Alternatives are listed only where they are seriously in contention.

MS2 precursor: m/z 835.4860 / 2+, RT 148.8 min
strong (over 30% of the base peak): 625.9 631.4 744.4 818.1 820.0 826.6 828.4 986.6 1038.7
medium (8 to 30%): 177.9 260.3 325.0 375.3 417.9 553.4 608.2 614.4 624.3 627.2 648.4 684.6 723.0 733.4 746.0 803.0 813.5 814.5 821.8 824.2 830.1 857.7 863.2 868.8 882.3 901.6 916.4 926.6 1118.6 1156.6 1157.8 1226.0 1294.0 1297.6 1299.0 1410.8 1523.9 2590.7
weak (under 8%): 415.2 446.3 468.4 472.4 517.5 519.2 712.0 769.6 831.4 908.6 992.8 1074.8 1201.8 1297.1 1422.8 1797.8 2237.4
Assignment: ILAESGLELINAADLK (very strong)
Chemical formula: C74H128N18O25 | Monoisotopic mass: 1668.9298 Da | Share of listed intensity explained: 32% | Bonds covered: 10 of 15 | Organism: Desulfonema limicola | Stretches of unproven order: I1-S5, G6-L7
Peak annotations: 260.3 [y2+]; 375.3 [y3+]; 446.3 [y4+]; 517.5 [y5+]; 631.4 [y6+]; 744.4 [y7+]; 857.7 [y8+]; 986.6 [y9+]; 1156.6 [y11+]; 684.6 [b7+]; 813.5 [b8+]; 926.6 [b9+]; 1410.8 [b14+]; 1523.9 [b15+]; 614.4 [y6-NH3+]; 553.4 [b6-H2O+]; 908.6 [b9-H2O+]; 826.6 [prec-H2O++]; 1157.8 [y11+ iso1]

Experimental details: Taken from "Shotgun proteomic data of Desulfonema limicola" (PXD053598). Species of origin: Desulfonema limicola str. Jadebusen. Conditions of this sample: strain: Jadebusen; material: cells; extract: whole-cell urea/thiourea lysate, tryptic in-solution digest (shotgun). Proteins were subjected to digestion with trypsin. Recorded on Bruker Daltonics amaZon series. The fragment scans are low resolution (about ±0.5 m/z).